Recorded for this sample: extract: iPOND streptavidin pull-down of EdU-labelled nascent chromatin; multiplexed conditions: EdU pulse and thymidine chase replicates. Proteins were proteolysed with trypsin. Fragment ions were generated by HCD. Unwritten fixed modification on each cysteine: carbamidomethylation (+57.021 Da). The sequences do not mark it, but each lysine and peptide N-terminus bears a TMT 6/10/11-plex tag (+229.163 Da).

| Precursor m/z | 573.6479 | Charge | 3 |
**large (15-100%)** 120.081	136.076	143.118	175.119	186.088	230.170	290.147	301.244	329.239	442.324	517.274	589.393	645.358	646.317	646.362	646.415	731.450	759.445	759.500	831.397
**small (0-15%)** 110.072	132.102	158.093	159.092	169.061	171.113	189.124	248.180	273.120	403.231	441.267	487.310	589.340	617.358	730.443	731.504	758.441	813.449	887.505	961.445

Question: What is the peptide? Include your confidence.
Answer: VLFGLEGQENIDR
Certainty: 99%
Could also be: none

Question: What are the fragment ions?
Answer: 646.415 -> b4, 120.081 -> imm. F, 175.119 -> y1, 442.324 -> b2, 329.239 -> b1, 230.170 -> intact tag, 589.393 -> b3, 517.274 -> y4, 831.397 -> y7, 301.244 -> a1, 290.147 -> y2, 143.118 -> GL-CO internal, 759.500 -> b5, 646.317 -> y5, 186.088 -> GQ internal, 731.504 -> a5, 158.093 -> y1-NH3, 171.113 -> GL internal, 403.231 -> y3, 273.120 -> y2-NH3

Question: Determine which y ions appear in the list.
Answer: y1, y2, y3, y4, y5 and y7.

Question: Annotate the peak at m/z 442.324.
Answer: Ion b2 is the peak at m/z 442.324: the first 2 residues (VL), charge 1+.

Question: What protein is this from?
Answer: Mitochondrial inner membrane protease ATP23 (Dmel\CG5131, Q9VJD0), residues 74 to 86.